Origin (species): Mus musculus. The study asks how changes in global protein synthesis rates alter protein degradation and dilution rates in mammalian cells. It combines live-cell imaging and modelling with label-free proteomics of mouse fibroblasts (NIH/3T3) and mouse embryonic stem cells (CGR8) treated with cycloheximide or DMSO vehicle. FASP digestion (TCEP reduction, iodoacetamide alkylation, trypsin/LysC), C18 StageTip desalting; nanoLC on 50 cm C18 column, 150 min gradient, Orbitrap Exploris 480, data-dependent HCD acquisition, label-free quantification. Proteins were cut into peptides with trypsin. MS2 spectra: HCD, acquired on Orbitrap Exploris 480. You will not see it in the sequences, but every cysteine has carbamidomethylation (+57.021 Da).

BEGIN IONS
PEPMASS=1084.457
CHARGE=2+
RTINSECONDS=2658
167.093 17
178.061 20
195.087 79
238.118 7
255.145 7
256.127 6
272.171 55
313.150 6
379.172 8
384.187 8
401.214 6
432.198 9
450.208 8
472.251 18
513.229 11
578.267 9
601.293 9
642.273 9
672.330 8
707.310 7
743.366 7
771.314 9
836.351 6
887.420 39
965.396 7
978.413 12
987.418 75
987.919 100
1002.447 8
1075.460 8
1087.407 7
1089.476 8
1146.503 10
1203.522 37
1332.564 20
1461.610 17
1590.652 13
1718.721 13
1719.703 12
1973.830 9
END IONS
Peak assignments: 272.171 y2, 401.214 y3, 472.251 y4, 601.293 y5, 672.330 y6, 743.366 y7, 887.420 y9, 1002.447 y10, 1089.476 y11, 1146.503 y12, 1203.522 y13, 1332.564 y14, 1461.610 y15, 1590.652 y16, 1718.721 y18, 1973.830 y21, 987.418 y21 2+, 195.087 b2, 379.172 b4, 450.208 b5, 578.267 b7, 707.310 b8, 836.351 b9, 965.396 b10, 255.145 y2-NH3, 384.187 y3-NH3, 978.413 y21-H2O 2+, 432.198 b5-H2O, 167.093 a2, 1075.460 p-H2O 2+, 238.118 int PSA-H2O, 256.127 int PSA, 313.150 int PSAG, 513.229 int PSAGAE, 987.919 y21 2+ iso1
Peptide: GHPSAGAEEEGGSDGSAAEAEPR [0.99]
Modified residues: none
Molecular formula: C85H130N28O39
Monoisotopic mass: 2166.9050 Da
Intensity explained: 92%
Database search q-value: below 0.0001
Neutral mass: 2166.899 Da